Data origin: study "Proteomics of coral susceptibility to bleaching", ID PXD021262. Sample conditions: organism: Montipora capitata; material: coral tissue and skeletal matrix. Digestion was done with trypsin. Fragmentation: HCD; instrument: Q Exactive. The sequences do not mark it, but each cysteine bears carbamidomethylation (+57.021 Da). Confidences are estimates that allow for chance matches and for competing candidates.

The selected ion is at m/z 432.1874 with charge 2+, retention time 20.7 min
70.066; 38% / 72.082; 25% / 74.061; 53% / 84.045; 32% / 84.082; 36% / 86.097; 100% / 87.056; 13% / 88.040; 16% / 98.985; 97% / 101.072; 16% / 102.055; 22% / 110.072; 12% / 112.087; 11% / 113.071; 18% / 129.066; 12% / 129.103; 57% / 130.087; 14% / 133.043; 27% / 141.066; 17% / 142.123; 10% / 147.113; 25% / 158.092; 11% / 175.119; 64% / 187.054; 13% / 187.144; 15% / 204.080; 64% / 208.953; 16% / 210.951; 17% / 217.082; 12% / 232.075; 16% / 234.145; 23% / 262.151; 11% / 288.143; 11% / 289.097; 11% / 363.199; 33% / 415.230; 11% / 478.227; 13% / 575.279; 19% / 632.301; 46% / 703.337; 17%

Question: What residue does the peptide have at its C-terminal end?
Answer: R, that is, arginine.

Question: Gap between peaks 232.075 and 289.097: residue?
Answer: Measured gap 57.022 versus residue mass 57.021: a match to glycine (G).

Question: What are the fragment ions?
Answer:
y1	175.119
y2	262.151
y3	363.199
y4	478.227
y5	575.279
y5^2	288.143
y6	632.301
y7	703.337
b2	232.075
b3	289.097
y1-17	158.092
a1	133.043
a2	204.080
imm(P)	70.066
imm(T)	74.061
imm(D)	88.040
imm(R-17)	112.087

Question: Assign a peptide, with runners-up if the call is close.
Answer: CAGPDTSR
ID confidence: 0.99

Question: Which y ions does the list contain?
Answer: y1, y2, y3, y4, y5, y6 and y7.

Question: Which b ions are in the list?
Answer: b2 and b3.

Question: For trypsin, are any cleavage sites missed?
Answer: No.

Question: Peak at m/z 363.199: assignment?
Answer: mz=363.199; ion=y3; description=the last 3 residues (TSR), charge 1+